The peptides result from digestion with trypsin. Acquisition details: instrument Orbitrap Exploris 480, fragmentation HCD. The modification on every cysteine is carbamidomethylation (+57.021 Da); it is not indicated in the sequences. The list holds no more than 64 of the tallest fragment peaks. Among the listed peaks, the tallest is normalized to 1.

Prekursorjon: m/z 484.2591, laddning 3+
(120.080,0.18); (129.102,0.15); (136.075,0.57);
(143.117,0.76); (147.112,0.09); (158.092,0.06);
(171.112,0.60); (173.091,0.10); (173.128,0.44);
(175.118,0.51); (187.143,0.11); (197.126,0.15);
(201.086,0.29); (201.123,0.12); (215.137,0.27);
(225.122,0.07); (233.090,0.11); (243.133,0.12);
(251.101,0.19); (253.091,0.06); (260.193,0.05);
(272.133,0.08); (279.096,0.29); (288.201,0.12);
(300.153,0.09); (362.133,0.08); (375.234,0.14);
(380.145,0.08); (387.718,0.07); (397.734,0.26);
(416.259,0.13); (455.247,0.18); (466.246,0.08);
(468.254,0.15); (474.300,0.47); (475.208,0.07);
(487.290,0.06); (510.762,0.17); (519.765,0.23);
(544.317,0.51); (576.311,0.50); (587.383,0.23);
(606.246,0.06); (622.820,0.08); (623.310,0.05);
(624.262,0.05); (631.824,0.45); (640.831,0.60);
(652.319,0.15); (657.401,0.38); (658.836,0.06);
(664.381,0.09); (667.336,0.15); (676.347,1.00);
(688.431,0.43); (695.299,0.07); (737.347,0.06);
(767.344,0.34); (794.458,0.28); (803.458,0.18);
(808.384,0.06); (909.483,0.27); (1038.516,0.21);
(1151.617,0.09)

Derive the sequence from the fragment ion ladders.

The precursor is at m/z 484.2591, its charge is 3+, and its neutral mass is 1449.755 Da.

From a start of water plus a proton (19.018), the y ions read from the C-terminal end:
y1 175.118: +156.100 = R
y2 288.201: +113.083 = L/I
y3 416.259: +128.058 = Q
y4 544.317: +128.058 = Q
y5 657.401: +113.084 = L/I
y6 794.458: +137.057 = H
y7 909.483: +115.025 = D
y9 1151.617: +242.134 = a gap that could be E + L/I, or K + N
Delta (MH+ - last y): 299.15 = a gap that could be L/I + W

b series, read from the N-terminus, beginning at a proton (1.007):
b2 171.112: +170.105 = a gap that could be A + V, or G + L/I
b3 300.153: +129.041 = E

Partial sequence: (170.105 Da)E(242.134 Da)DHLQQLR. Each L may be isoleucine.

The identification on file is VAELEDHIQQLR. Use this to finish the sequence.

Gap 170.105 -> VA (170.106)
Gap 242.134 -> LE (242.127)
The peptide's calculated mass is 1449.758 Da.

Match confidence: high, 99%
Fragment ions: 143.117 a2+ | 158.092 y1-NH3+ | 171.112 b2+ | 173.091 AE-CO internal | 175.118 y1+ | 201.086 AE internal | 215.137 EL-CO internal | 225.122 EL-H2O internal | 243.133 EL internal | 253.091 DH internal | 288.201 y2+ | 300.153 b3+ | 397.734 y6++ | 416.259 y3+ | 455.247 y7++ | 510.762 y8-H2O++ | 519.765 y8++ | 544.317 y4+ | 576.311 y9++ | 631.824 y10-H2O++ | 640.831 y10++ | 657.401 y5+ | 676.347 y11++ | 794.458 y6+ | 909.483 y7+ | 1151.617 y9+